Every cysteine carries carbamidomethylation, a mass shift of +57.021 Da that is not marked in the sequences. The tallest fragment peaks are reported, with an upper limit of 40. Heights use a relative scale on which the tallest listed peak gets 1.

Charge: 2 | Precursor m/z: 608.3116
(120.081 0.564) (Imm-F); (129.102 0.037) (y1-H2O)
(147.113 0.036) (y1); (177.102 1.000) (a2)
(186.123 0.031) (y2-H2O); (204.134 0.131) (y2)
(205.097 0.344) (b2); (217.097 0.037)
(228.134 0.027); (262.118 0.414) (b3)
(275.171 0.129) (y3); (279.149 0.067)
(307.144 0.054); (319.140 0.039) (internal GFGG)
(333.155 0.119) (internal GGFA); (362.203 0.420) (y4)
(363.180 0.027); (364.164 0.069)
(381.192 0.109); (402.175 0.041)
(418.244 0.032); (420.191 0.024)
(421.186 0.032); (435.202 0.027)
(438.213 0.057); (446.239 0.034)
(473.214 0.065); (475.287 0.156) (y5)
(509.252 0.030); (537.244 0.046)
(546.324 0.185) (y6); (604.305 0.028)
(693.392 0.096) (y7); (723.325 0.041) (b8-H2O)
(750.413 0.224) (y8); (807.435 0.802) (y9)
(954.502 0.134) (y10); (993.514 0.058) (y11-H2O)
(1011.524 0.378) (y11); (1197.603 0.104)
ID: GFGFGGFAISAGK
Certainty: 99%
Other contenders: none
Molecular formula: C58H82N14O15
Error: +0.2 ppm
Cleavages seen: 11 of 12
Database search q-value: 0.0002
Precursor neutral mass: 1214.609 Da
Order taken from the database: G1-F2

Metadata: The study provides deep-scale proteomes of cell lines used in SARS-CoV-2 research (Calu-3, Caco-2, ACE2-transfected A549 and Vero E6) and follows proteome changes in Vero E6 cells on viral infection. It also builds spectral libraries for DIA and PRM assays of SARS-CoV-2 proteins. Digestion of the proteins employed trypsin. Acquired on Orbitrap Fusion Lumos.